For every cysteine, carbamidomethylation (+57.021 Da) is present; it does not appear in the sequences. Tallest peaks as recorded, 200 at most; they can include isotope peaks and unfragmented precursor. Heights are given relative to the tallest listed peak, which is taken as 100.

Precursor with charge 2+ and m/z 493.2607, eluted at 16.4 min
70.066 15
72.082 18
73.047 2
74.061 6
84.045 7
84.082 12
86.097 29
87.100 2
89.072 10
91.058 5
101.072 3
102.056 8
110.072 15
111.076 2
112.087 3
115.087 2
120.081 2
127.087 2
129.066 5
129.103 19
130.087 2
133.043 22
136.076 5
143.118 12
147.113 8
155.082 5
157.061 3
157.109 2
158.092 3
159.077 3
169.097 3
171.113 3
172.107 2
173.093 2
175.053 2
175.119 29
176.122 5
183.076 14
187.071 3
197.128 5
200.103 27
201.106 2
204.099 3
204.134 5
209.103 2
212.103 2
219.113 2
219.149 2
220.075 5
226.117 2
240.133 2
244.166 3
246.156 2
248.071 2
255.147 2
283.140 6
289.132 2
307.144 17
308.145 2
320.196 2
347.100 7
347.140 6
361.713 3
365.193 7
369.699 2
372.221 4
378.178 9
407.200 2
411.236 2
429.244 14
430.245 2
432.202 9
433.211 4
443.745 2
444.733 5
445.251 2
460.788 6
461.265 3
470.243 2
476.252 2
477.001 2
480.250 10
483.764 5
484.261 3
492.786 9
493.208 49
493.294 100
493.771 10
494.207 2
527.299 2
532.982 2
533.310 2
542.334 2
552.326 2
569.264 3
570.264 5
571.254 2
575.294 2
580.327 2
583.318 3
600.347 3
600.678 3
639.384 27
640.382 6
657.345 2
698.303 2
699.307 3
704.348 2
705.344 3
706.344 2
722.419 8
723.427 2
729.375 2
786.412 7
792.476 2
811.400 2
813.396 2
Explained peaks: 86.097 [immonium L/I]; 200.103 [b2]; 639.384 [y7]; 129.103 [y1-H2O]; 70.066 [immonium P]; 429.244 [y5]; 183.076 [b2-NH3]; 84.082 [immonium K-NH3]; 147.113 [y1]; 722.419 [y8-CH4SO]; 786.412 [y8]; 84.045 [immonium Q-NH3]; 640.382 [y7+i]; 283.140 [b3-CH4SO]; 347.140 [b3]; 204.134 [y2]; 372.221 [y4]; 461.265 [precursor-CH4SO^2]; 101.072 [immonium Q]; 542.334 [y6]; 130.087 [y1-NH3]; 87.100 [immonium L/I+i]; 723.427 [y8-CH4SO+i]; 172.107 [a2]; 201.106 [b2+i]; 430.245 [y5+i]; 320.196 [y7^2]; 226.117 [GPA internal]
Best candidate: AQM[Oxidation]PLGPAGK
Probability correct: 99%
Other contenders: nothing close
PTMs: oxidation on M3
Molecular formula: C42H72N12O13S
Calculated monoisotopic mass: 984.5063 Da
Mass error: +0.6 ppm
Cleavages seen: 7 of 9
Protein's organism: Frankia alni
Stretches of unproven order: A1-Q2, P7-A8

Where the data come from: Sample species: Frankia alni ACN14a. Experimental condition: strain: ACN14a. The digestion used trypsin. Acquisition instrument: Q Exactive.